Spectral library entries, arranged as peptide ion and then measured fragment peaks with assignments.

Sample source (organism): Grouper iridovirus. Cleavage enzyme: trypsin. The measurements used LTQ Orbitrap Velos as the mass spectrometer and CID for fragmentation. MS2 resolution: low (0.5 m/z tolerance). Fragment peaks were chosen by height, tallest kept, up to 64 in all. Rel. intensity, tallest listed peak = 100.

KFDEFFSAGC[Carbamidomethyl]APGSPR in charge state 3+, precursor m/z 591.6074
248.33	3	?
257.07	32	y(5)++
258.02	6	?
272.22	4	y(2)
289.28	3	?
292.66	5	y(6)++
359.32	3	y(3)
363.34	2	?
372.62	3	?
392.16	2	?
401.19	3	y(8)++
416.21	8	y(4)
417.32	3	?
447.38	3	?
451.27	4	?
477.77	9	b(8)-H2O++
480.47	5	?
506.91	4	?
513.28	100	y(5)
514.24	25	y(5) 13C
515.47	9	?
520.24	5	b(4)
524.21	2	?
535.88	2	?
555.40	5	?
557.38	5	?
564.41	3	?
571.09	4	?
571.82	3	?
574.47	3	?
575.33	5	?
576.35	4	?
580.14	4	?
581.53	4	?
582.65	4	?
584.35	18	y(6)
585.47	6	y(6) 13C
608.91	3	?
616.65	3	?
617.26	10	?
621.82	12	b(11)-H2O++
622.75	3	?
631.04	63	b(11)++
632.07	7	?
667.56	4	?
668.45	2	?
671.74	3	?
679.44	3	b(12)++
680.24	3	?
686.51	2	?
708.26	4	?
742.47	3	?
743.48	3	?
744.32	6	y(7)
751.55	7	?
801.35	6	y(8)
802.31	3	y(8) 13C
814.53	6	?
815.59	3	?
972.63	6	?
973.64	2	?
1189.70	3	?
1260.57	7	b(11)
1261.70	5	b(11) 13C
How sure: very high